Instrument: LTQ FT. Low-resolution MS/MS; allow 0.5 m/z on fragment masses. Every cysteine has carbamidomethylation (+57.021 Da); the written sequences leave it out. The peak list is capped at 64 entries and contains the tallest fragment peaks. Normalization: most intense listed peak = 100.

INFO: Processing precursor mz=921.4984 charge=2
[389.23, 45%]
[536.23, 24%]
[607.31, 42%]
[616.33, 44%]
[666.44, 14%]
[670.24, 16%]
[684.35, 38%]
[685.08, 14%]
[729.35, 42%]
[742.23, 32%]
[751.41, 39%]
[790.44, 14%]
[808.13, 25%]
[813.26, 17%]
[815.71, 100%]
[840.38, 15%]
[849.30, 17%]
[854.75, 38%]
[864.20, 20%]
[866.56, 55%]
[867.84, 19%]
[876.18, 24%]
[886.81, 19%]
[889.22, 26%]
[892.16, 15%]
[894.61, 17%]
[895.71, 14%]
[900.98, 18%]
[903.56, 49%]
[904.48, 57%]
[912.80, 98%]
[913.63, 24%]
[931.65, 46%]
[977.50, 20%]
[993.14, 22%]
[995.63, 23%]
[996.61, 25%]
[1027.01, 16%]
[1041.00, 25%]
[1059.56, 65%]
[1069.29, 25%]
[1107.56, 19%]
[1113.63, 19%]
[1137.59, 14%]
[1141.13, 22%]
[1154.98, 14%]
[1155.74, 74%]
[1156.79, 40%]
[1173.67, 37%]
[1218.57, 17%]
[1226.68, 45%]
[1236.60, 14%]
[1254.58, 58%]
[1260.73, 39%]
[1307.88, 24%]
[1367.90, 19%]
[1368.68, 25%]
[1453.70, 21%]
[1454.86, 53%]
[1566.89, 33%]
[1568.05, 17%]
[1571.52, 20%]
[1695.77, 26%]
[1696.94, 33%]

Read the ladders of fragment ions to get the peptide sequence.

Precursor m/z 921.4984 at 2+ works out to 1840.982 Da neutral mass.

With water plus a proton (19.018) as the starting point, the y ladder from the C-terminus reads:
y 389.23: +370.21 = a stretch that the mass alone does not identify
y 616.33: +227.10 = a gap consistent with A + R, or K/Q + V, or L/I + N
y 729.35: +113.02 = L/I
y 866.56: +137.21 = H
y 995.63: +129.07 = E
y 1155.74: +160.11 = C(+57.02)
y 1254.58: +98.84 = V
y 1367.90: +113.32 = L/I
Mass difference, last y ion to MH+: 474.09 = a stretch that the mass alone does not identify

Here is the b series, read from the N-terminus and starting from a proton (1.007):
b 1113.63: +1112.62 = a stretch that the mass alone does not identify
b 1226.68: +113.05 = L/I
b 1453.70: +227.02 = a gap consistent with A + R, or K/Q + V, or L/I + N
b 1566.89: +113.19 = L/I
b 1695.77: +128.88 = E
What remains between the final b ion and the whole peptide (MH+, less water)? 128.21 = K/Q

What the steps support is (474.09 Da)LVCEHL(227.02 Da)LE(K/Q); they leave the rest open. Mass does not tell L from I, so L stands for either.

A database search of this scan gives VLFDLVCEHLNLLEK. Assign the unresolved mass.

- VLFD: calculated 474.248, observed 474.09
- NL: calculated 227.127, observed 227.02
Whole peptide: calculated 1840.976 Da, measured 1840.982.

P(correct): 99%
Annotation: y3 = 389.23, y5 = 616.33, y6 = 729.35, y7 = 866.56, y8 = 995.63, y9 = 1155.74, y10 = 1254.58, y11 = 1367.90, y11++ = 684.35, y12++ = 742.23, y13++ = 815.71, b9 = 1113.63, b10 = 1226.68, b12 = 1453.70, b13 = 1566.89, b14 = 1695.77, y8-H2O = 977.50, y9-H2O = 1137.59, y10-H2O = 1236.60, precursor-H2O++ = 912.80, y9 iso1 = 1156.79, b13 iso1 = 1568.05, b14 iso1 = 1696.94